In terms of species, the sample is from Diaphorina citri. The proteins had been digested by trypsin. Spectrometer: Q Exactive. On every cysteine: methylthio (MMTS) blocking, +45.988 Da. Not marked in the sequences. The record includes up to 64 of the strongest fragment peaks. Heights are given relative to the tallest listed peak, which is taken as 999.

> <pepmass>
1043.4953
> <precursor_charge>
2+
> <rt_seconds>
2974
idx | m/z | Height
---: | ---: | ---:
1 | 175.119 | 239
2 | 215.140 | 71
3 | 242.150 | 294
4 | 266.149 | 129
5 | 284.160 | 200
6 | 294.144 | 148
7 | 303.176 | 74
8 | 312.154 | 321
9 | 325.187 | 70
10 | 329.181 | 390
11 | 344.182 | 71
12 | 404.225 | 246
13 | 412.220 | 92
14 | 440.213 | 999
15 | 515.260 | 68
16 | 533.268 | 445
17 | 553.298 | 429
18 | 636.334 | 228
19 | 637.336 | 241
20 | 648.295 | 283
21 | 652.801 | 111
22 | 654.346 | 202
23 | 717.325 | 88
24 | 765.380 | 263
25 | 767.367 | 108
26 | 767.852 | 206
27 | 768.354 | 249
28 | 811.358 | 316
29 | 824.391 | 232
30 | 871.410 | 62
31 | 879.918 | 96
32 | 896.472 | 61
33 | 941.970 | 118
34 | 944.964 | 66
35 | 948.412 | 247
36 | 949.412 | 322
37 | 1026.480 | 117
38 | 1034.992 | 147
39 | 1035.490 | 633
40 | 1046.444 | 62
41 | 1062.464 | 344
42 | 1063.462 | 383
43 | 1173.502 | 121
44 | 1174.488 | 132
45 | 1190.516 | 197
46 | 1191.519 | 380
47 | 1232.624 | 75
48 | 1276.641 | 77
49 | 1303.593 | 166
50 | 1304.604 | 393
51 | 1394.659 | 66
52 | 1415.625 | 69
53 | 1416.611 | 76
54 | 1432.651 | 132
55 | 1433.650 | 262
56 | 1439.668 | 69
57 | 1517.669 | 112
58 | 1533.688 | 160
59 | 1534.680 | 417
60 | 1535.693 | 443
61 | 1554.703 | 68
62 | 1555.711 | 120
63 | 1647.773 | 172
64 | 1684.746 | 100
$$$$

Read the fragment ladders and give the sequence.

Precursor m/z 1043.4953 at 2+ works out to 2084.976 Da neutral mass.

y series, read from the C-terminus, beginning at water plus a proton (19.018):
y1 175.119: +156.101 = R
y2 303.176: +128.057 = Q
y3 404.225: +101.049 = T
y4 533.268: +129.043 = E
y5 648.295: +115.027 = D
y6 811.358: +163.063 = Y
y7 948.412: +137.054 = H
y8 1062.464: +114.052 = N
y9 1190.516: +128.052 = Q
y10 1303.593: +113.077 = L/I
y11 1432.651: +129.058 = E
y12 1533.688: +101.037 = T
Gap from the last y ion to MH+: 552.30 = an open gap

From the N-terminus, the b series, with one proton (1.007) as its origin:
b(n) 312.154: +311.147 = an open gap
b(n) 440.213: +128.059 = Q
b(n) 553.298: +113.085 = L/I
b(n) 654.346: +101.048 = T
b(n) 896.472: +242.126 = a gap consistent with E + L/I, or K + N

These steps get as far as [gap 311.147]QLTELQNHYDETQR, leaving the gaps open. Mass does not tell L from I, so L stands for either.

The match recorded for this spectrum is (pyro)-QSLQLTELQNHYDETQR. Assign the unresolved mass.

311.147 = (pyro)-QSL (calculated 311.148)
Whole peptide: calculated 2084.976 Da, measured 2084.976.

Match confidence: very high
Assignments: [(175.119, "y1"), (303.176, "y2"), (404.225, "y3"), (533.268, "y4"), (648.295, "y5"), (811.358, "y6"), (948.412, "y7"), (1062.464, "y8"), (1190.516, "y9"), (1303.593, "y10"), (1432.651, "y11"), (1533.688, "y12"), (312.154, "b3"), (440.213, "b4"), (553.298, "b5"), (654.346, "b6"), (896.472, "b8"), (515.260, "y4-H2O"), (1173.502, "y9-NH3"), (1415.625, "y11-NH3"), (294.144, "b3-H2O"), (636.334, "b6-H2O"), (765.380, "b7-H2O"), (768.354, "b13-H2O²⁺"), (284.160, "a3"), (412.220, "a4"), (1034.992, "prec-NH3²⁺"), (215.140, "LT internal"), (242.150, "LQ internal"), (329.181, "SLQ internal"), (344.182, "LTE internal"), (1063.462, "y8 isotope")]